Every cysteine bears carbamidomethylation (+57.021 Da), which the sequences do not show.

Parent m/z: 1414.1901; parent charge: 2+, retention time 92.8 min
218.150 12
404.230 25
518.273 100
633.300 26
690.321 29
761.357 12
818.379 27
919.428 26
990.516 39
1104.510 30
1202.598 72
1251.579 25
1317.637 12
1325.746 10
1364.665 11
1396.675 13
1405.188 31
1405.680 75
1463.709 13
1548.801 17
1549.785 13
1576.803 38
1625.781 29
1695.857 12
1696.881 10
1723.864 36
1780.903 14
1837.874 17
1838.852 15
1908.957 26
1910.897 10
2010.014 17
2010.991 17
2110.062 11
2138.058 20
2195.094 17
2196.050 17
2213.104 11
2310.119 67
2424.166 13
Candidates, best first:
#1 SGPFGQLFRPDNFIFGQTGAGN[Deamidated]NWAK [90%]
#2 SGPFGQLFRPDNFIFGQTGAGNN[Deamidated]WAK [5%]
Calculated mass: 2826.3514 Da
Intensity explained: 86%
Taxon: Homo sapiens
Marked peaks for the first candidate: 218.150 y2 | 404.230 y3 | 518.273 y4 | 633.300 y5 | 690.321 y6 | 761.357 y7 | 818.379 y8 | 919.428 y9 | 990.516 b9 | 1104.510 y11 | 1202.598 b11 | 1251.579 y12 | 1364.665 y13 | 1405.188 parent-H2O 2+ | 1405.680 parent-NH3 2+ | 1463.709 b13 | 1548.801 a14 | 1576.803 b14 | 1625.781 y15 | 1723.864 b15 | 1780.903 b16 | 1837.874 y17 | 1908.957 b17 | 2010.014 b18 | 2110.062 a20 | 2138.058 b20 | 2195.094 b21 | 2310.119 b22 | 2424.166 b23

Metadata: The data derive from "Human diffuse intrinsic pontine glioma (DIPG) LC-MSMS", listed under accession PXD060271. Sample source (organism): Homo sapiens. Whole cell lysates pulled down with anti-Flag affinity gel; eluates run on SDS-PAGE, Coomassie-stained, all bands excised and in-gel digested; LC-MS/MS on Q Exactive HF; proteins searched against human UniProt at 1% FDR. Recorded for this sample: material: cells; extract: anti-Flag immunoprecipitation. The proteins had been digested by trypsin. The instrument was Q Exactive HF, and the fragmentation method was HCD.